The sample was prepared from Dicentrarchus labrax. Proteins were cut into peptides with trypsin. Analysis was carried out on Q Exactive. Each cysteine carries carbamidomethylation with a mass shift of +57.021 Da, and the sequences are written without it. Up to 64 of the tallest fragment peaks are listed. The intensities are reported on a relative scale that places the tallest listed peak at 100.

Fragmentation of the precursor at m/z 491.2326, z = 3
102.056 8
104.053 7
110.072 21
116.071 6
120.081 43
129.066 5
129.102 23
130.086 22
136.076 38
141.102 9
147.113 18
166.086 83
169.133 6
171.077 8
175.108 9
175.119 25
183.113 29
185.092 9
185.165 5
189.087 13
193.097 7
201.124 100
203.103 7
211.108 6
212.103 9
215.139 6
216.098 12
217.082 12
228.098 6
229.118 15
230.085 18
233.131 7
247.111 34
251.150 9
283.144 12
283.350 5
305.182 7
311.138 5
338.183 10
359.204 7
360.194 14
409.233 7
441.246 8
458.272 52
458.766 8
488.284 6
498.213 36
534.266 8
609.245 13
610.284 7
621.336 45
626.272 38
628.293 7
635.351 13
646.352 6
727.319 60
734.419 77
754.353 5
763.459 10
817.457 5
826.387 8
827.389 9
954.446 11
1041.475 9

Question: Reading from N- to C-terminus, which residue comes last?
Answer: Arginine, i.e. R.

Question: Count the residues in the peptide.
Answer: A total of 13 residues.

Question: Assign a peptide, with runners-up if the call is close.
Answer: DLTTSGAVTQCYR
Estimated confidence: confident

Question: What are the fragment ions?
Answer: 136.076 is imm Y | 175.119 is y1 | 201.124 is a2 | 211.108 is b2-H2O | 216.098 is SGA internal | 229.118 is b2 | 338.183 is y2 | 498.213 is y3 | 609.245 is y4-NH3 | 626.272 is y4 | 628.293 is b7-H2O | 727.319 is y5 | 826.387 is y6 | 954.446 is y8 | 1041.475 is y9

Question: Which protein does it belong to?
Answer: 60S ribosomal protein L18a (rpl18a, A0A8C4DVC3), residues 100 to 112.

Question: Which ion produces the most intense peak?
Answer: The ion at m/z 201.124 is a2, corresponding to the first 2 residues (DL), charge 1+, minus CO.

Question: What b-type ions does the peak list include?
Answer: b2.